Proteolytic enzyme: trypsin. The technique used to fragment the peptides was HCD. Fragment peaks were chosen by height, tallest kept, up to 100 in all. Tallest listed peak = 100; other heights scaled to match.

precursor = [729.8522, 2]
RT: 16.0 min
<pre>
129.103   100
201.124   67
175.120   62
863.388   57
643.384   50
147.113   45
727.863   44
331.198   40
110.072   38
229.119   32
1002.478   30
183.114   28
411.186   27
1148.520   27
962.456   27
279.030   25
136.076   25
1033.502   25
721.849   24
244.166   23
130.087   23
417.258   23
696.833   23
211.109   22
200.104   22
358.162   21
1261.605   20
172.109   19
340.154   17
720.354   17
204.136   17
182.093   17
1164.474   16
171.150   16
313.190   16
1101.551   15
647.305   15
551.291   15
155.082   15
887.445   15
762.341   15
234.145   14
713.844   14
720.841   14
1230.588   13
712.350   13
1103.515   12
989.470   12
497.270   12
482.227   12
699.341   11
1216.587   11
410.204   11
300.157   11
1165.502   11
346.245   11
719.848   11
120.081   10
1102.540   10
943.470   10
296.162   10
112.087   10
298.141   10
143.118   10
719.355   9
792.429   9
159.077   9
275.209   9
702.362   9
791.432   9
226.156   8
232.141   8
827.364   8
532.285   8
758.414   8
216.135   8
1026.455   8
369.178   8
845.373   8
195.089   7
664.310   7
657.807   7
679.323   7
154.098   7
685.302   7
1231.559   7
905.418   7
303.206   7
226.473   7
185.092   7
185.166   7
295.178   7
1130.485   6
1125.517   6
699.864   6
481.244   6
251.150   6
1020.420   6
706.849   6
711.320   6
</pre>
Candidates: {"EVEVDEDPAEAKK": "99%"}
Modifications: none; Calculated monoisotopic mass: 1457.6886 Da; Share of listed intensity explained: 32%; Bonds covered: 9 of 12; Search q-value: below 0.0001; Neutral mass: 1457.690 Da; Order not shown by the fragments: E1-V2, P8-E10
Fragment annotation: 129.103 (y1-H2O), 130.087 (y1-NH3), 147.113 (y1), 201.124 (a2), 211.109 (b2-H2O), 229.119 (b2), 275.209 (y2), 298.141 (int PAE), 313.190 (y6-H2O²⁺), 340.154 (b3-H2O), 346.245 (y3), 358.162 (b3), 369.178 (int PAEA), 497.270 (int PAEAK), 643.384 (y6), 720.841 (prec-H2O²⁺), 758.414 (y7), 887.445 (y8), 1002.478 (y9), 1101.551 (y10), 1230.588 (y11)